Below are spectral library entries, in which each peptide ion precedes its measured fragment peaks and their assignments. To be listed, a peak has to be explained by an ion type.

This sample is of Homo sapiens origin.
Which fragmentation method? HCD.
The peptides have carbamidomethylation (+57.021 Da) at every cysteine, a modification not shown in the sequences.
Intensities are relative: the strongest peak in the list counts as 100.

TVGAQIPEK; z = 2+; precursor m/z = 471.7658
* 129.066|1 internal GA
* 129.103|6 y1-H2O
* 130.087|1 y1-NH3
* 147.113|2 y1
* 173.129|100 a2
* 199.108|1 internal PE-CO
* 201.124|21 b2
* 227.103|3 internal PE
* 240.134|1 b3-H2O
* 257.125|6 internal GAQ
* 258.147|3 b3
* 355.198|3 y3-H2O
* 370.209|3 internal GAQI
* 373.209|36 y3
* 486.293|3 y4
* 597.323|1 y5-NH3
* 614.353|2 y5
* 685.390|2 y6
* 742.410|72 y7
How sure: 0.99

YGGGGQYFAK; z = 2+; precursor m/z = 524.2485
* 84.045|5 immonium Q-NH3
* 84.081|3 immonium K-NH3
* 87.056|1 internal GG-CO
* 101.071|6 immonium Q
* 115.050|1 internal GG
* 120.081|2 immonium F
* 129.102|6 y1-H2O
* 130.086|3 y1-NH3
* 136.076|100 immonium Y
* 147.113|6 y1
* 186.087|1 internal GQ
* 193.097|10 a2
* 218.149|5 y2
* 221.092|13 b2
* 278.113|1 b3
* 365.219|6 y3
* 520.216|1 b6
* 528.281|5 y4
* 713.364|2 y6
* 770.379|4 y7
* 827.401|12 y8
* 884.427|25 y9
How sure: 0.99

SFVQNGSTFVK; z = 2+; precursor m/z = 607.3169
* 101.071|10 immonium Q
* 120.081|57 immonium F
* 129.103|50 y1-H2O
* 130.087|26 y1-NH3
* 147.113|42 y1
* 207.113|100 a2
* 219.150|10 internal FV-CO
* 228.135|17 internal VQ
* 235.108|56 b2
* 243.108|6 internal QN
* 246.182|7 y2
* 247.145|5 internal FV
* 334.177|7 b3
* 393.250|9 y3
* 638.353|12 y6
* 735.368|4 y7-NH3
* 752.395|24 y7
* 862.440|5 y8-H2O
* 863.431|21 y8-NH3
* 880.455|14 y8
* 979.528|11 y9
How sure: 0.99